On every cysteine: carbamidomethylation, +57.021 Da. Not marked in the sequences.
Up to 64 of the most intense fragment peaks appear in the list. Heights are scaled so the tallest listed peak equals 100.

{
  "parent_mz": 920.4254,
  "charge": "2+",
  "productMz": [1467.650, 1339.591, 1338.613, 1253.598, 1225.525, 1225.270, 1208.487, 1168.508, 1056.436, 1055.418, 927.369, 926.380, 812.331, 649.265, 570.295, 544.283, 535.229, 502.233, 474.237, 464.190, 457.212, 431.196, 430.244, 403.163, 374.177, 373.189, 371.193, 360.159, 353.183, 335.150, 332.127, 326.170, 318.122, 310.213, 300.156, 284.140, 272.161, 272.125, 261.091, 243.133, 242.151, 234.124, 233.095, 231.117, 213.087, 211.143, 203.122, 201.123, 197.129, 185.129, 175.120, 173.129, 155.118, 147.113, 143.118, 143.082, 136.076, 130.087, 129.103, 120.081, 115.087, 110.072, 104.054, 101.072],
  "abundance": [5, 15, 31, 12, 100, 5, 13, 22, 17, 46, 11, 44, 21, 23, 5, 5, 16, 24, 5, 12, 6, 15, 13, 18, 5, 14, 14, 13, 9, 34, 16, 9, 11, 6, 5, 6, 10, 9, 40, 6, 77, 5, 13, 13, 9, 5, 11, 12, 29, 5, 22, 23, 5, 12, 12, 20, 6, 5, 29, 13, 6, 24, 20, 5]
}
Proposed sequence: AAVMEIGLENYNAECR
Conf.: 0.99
Mass error: +3.9 ppm
Explained intensity: 65%
Protein's organism: Neurospora crassa
Measured neutral mass: 1838.836 Da
Order taken from the database: none
Explained peaks:
m/z 175.120: y1
m/z 335.150: y2
m/z 464.190: y3
m/z 535.229: y4
m/z 649.265: y5
m/z 812.331: y6
m/z 926.380: y7
m/z 1055.418: y8
m/z 1168.508: y9
m/z 1225.525: y10
m/z 1338.613: y11
m/z 1467.650: y12
m/z 143.082: b2
m/z 242.151: b3
m/z 373.189: b4
m/z 502.233: b5
m/z 318.122: y2-NH3
m/z 1208.487: y10-NH3
m/z 115.087: a2
m/z 474.237: a5
m/z 203.122: internal VM-CO
m/z 231.117: internal VM
m/z 233.095: internal ME-CO
m/z 243.133: internal EI
m/z 261.091: internal ME
m/z 300.156: internal EIG
m/z 360.159: internal VME
m/z 374.177: internal MEI
m/z 431.196: internal AVME
m/z 104.054: imm. M
m/z 136.076: imm. Y

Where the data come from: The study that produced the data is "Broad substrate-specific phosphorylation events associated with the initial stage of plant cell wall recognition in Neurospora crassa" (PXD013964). Biological source: Neurospora crassa. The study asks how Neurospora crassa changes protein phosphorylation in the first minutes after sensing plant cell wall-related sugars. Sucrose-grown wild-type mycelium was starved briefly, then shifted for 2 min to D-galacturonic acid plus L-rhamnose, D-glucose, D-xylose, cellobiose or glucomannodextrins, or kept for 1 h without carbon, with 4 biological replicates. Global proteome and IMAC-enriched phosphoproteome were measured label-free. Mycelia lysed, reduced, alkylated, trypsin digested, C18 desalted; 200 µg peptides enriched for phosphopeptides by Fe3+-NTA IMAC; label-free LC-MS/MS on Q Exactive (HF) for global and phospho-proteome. The sample: strain: FGSC 2489; genotype: wild type; medium: Vogel's salts, pre-grown on 2% sucrose; treatment: D-galacturonic acid + L-rhamnose; dose: 1 mM each; time: 2 minute. The protease used was trypsin.